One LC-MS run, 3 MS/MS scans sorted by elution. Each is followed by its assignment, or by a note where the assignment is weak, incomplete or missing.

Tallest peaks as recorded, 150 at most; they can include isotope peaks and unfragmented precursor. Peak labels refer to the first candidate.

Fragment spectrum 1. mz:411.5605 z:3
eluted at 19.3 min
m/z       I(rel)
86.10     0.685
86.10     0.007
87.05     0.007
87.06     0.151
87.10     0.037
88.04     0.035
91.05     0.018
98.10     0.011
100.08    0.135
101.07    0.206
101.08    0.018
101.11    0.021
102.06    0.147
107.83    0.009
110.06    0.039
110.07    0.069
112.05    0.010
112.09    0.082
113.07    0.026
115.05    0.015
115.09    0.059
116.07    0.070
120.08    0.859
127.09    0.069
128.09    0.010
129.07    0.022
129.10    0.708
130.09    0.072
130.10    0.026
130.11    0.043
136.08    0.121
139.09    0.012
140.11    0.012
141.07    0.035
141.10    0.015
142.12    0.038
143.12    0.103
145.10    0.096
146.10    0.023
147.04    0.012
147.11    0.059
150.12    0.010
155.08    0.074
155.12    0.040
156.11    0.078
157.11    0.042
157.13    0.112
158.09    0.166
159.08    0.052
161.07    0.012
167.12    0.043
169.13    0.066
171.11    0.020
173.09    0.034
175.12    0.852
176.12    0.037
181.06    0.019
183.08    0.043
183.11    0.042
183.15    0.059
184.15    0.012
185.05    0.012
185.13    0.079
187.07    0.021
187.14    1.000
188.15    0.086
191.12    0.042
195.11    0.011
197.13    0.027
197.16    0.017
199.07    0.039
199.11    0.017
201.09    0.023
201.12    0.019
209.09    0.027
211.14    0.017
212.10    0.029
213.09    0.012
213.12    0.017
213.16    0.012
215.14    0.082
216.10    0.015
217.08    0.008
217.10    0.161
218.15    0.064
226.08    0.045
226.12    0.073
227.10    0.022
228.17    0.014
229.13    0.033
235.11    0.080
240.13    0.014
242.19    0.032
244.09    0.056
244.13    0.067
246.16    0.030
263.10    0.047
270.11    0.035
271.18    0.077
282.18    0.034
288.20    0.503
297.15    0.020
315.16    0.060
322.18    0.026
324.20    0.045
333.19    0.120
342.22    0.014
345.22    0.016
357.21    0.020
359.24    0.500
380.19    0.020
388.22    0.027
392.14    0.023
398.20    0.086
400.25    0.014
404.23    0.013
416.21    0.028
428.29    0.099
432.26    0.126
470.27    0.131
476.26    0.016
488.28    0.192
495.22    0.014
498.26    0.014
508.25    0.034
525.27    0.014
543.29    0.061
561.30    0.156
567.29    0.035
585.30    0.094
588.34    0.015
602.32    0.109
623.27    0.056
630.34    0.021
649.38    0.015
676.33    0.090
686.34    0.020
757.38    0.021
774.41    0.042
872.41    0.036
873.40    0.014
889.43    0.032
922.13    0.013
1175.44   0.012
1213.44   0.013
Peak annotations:
ion	m/z
y1	175.12
y2	288.20
y3	359.24
y4	488.28
y5	602.32
y7	774.41
y8	889.43
b2	215.14
b6	630.34
y1-H2O	157.11
y1-NH3	158.09
y2-NH3	271.18
y3-NH3	342.22
y4-H2O	470.27
y5-NH3	585.30
y6-NH3	686.34
y7-NH3	757.38
y8-NH3	872.41
b2-H2O	197.13
a2	187.14
int(AT-CO)	145.10
int(AT-H2O)	155.08
int(AI-CO)	157.13
int(DA-CO)	159.08
int(AT)	173.09
int(EA-H2O)	183.08
int(AI)	185.13
int(DA)	187.07
int(EA)	201.09
int(TN)	216.10
int(NE-H2O)	226.08
int(LK)	242.19
int(NE)	244.09
int(KD)	244.13
int(KDA)	315.16
int(LKD)	357.21
int(KDAT)	416.21
immonium L/I	86.10
immonium N	87.06
immonium D	88.04
immonium K	101.11
immonium E	102.06
immonium R-NH3	112.09
y1 isotope	176.12
a2 isotope	188.15
Interpretation: TLKDATNEAIR with an M+1 precursor
Confidence in the match: 90%
Theoretical neutral mass: 1230.6568 Da
Explained intensity: 53%
Apparently also in the isolation window: FDEVSAR, 2+, precursor 412.20. Ions: y2 246.16, b2 263.10, y3 333.19, b3 392.14, y4 432.26, y5 561.30, y6 676.33

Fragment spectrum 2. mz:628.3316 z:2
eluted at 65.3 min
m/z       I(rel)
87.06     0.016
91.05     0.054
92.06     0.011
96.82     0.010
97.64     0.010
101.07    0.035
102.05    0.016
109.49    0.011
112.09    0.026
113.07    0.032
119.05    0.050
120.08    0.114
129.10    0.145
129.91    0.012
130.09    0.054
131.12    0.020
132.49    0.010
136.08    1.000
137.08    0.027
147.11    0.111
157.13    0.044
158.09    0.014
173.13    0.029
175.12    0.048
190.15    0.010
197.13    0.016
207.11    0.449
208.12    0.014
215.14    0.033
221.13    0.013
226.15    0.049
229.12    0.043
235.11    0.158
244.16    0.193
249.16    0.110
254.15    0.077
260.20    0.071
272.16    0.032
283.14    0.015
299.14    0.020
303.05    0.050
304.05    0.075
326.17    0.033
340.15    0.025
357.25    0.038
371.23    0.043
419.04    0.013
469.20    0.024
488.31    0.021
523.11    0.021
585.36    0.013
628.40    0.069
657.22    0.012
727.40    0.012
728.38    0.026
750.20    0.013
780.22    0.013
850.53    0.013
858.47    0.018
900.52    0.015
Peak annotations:
ion	m/z
y1	147.11
y2	260.20
y4	488.31
b2	235.11
y1-H2O	129.10
y1-NH3	130.09
y3-H2O	371.23
y6-H2O	727.40
y6-NH3	728.38
a2	207.11
int(EV)	229.12
immonium Q	101.07
immonium E	102.05
immonium Y	136.08
immonium Y isotope	137.08
a2 isotope	208.12
Interpretation: AYYLQEVELK
Confidence in the match: 65%
Could also be: anything else - 35%

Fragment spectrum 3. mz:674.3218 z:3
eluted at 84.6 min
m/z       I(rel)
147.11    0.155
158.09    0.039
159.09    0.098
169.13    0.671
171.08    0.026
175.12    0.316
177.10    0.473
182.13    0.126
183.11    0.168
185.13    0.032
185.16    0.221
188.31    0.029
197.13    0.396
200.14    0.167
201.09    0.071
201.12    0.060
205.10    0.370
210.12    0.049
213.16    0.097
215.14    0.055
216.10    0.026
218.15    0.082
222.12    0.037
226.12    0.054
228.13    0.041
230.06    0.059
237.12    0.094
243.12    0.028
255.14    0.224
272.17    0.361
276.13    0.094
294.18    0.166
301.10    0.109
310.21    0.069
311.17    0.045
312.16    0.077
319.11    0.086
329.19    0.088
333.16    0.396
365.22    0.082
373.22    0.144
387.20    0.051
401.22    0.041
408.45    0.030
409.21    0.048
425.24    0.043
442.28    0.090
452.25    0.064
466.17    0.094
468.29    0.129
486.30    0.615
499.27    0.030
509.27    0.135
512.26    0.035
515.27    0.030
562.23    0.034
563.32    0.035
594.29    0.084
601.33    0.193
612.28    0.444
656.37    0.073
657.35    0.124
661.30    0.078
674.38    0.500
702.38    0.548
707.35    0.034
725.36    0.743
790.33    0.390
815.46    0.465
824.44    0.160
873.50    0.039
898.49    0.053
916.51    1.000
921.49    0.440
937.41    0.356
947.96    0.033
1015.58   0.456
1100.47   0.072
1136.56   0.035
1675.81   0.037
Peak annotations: -
Interpretation: no reliable match
Some peaks fit a peptide that may have been co-isolated: GFQVTLTDLTPR, 2+, precursor 674.37. Ions: y1 175.12, b2 205.10, y2 272.17, b3 333.16, y3 373.22, y4 486.30, y5 601.33, y6 702.38, y7 815.46, y8 916.51, y9 1015.58

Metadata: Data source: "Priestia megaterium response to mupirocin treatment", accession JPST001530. Species sampled: Priestia megaterium NBRC 15308 = ATCC 14581. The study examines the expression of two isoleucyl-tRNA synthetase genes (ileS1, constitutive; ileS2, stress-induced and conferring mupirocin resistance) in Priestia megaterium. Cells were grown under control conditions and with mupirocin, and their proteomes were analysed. Experimental condition: strain: NBRC 15308 (ATCC 14581). The protein sample was treated with trypsin for digestion. Acquired on Q Exactive.